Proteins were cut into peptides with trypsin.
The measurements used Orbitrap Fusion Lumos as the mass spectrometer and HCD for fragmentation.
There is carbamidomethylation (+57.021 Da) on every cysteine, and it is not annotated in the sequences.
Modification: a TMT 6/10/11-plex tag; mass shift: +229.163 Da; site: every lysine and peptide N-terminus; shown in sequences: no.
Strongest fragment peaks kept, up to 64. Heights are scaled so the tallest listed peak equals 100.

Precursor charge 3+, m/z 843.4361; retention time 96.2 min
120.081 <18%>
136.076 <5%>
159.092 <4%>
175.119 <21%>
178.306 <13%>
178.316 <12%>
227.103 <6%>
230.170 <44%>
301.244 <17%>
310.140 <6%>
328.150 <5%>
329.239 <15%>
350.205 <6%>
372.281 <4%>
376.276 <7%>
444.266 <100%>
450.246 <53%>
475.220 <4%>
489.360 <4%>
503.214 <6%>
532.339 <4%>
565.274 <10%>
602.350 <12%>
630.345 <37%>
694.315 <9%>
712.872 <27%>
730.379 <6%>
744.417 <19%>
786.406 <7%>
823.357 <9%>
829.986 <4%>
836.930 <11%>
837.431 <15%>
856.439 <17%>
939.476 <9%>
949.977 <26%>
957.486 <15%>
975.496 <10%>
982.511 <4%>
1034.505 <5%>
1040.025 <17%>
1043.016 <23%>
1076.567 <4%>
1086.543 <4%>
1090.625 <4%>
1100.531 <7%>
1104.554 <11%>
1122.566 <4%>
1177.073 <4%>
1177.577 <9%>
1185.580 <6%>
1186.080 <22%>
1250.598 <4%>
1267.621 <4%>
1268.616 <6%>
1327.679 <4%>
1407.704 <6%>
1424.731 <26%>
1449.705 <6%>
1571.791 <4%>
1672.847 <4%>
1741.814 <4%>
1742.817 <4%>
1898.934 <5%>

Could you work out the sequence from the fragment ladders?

Precursor neutral mass is 2527.286 Da (m/z 843.4361, charge state 3+).

The y-ion series, read from the C-terminus, with a start of 19.018 (water plus a proton):
y1 175.119: +156.101 = R
y3 450.246: +275.127 = possibly F + Q (order not shown)
y4 565.274: +115.028 = D
y5 694.315: +129.041 = E
y6 823.357: +129.042 = E
y8 1327.679: +504.322 = possibly F + K(+229.16) (order not shown)
y9 1424.731: +97.052 = P
y10 1571.791: +147.060 = F
y11 1672.847: +101.056 = T
y13 1898.934: +226.087 = possibly E + P (order not shown)
Last y -> MH+ (whole peptide): 629.36 = residues left unassigned

With a proton (1.007) as the starting point, the b ladder from the N-terminus reads:
b1 329.239: +328.232 = V with the terminal +229.16
b2 444.266: +115.027 = D
b3 630.345: +186.079 = W
b5 856.439: +226.094 = possibly E + P (order not shown)
b6 957.486: +101.047 = T
b7 1104.554: +147.068 = F

So far the sequence reads VDW{226.094}TFP{504.322}EED{275.127}R, with masses in place of the unread parts.

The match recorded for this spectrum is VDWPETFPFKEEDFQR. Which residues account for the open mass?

- PE: calculated 226.095, observed 226.094
- FK(tmt): calculated 504.326, observed 504.322
- FQ: calculated 275.127, observed 275.127
Calculated mass 2527.279 Da; observed 2527.286 Da.

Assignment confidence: 0.99
Explained peaks: 175.119: y1, 450.246: y3, 565.274: y4, 694.315: y5, 823.357: y6, 1327.679: y8, 1424.731: y9, 712.872: y9²⁺, 1571.791: y10, 786.406: y10²⁺, 1672.847: y11, 836.930: y11²⁺, 1898.934: y13, 949.977: y13²⁺, 1043.016: y14²⁺, 1100.531: y15²⁺, 329.239: b1, 444.266: b2, 630.345: b3, 856.439: b5, 957.486: b6, 1104.554: b7, 982.511: b12²⁺, 1040.025: b13²⁺, 1177.577: b15²⁺, 1407.704: y9-NH3, 1034.505: y14-NH3²⁺, 939.476: b6-H2O, 1086.543: b7-H2O, 301.244: a1, 602.350: a3, 837.431: precursor-H2O³⁺, 227.103: int. PE, 310.140: int. PET-H2O, 328.150: int. PET, 475.220: int. PETF, 975.496: int. PFKEED, 120.081: imm. F, 159.092: imm. W, 230.170: whole tag